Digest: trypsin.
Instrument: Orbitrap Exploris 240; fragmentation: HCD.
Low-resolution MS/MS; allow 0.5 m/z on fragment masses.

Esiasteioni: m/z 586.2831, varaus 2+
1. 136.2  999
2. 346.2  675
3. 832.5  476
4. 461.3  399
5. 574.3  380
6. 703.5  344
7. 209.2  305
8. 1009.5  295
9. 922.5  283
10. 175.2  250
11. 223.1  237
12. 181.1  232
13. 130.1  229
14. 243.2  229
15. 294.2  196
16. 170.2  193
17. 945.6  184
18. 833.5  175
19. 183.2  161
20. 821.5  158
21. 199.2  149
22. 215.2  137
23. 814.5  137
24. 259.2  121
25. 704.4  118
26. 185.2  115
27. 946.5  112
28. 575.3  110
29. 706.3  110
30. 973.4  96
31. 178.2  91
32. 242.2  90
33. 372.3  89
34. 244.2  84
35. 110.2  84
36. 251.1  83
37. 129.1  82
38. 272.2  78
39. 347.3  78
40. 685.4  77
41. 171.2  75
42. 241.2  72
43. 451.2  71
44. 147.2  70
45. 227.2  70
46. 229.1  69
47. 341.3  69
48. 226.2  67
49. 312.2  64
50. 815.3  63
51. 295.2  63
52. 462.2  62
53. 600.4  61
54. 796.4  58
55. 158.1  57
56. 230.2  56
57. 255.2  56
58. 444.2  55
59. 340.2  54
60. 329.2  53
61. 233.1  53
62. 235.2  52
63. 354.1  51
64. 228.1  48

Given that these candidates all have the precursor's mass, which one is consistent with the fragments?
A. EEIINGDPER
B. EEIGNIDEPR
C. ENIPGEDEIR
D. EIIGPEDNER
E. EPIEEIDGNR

EPIEEIDGNR, listed as E.

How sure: 0.99
Labelled peaks:
175.2 y1+
346.2 y3+
461.3 y4+
574.3 y5+
703.5 y6+
832.5 y7+
945.6 y8+
227.2 b2+
340.2 b3+
158.1 y1-NH3+
272.2 y2-NH3+
329.2 y3-NH3+
444.2 y4-NH3+
685.4 y6-H2O+
814.5 y7-H2O+
209.2 b2-H2O+
451.2 b4-H2O+
199.2 a2+
312.2 a3+
462.2 y4+ isotope
575.3 y5+ isotope
704.4 y6+ isotope
815.3 y7-H2O+ isotope
833.5 y7+ isotope
946.5 y8+ isotope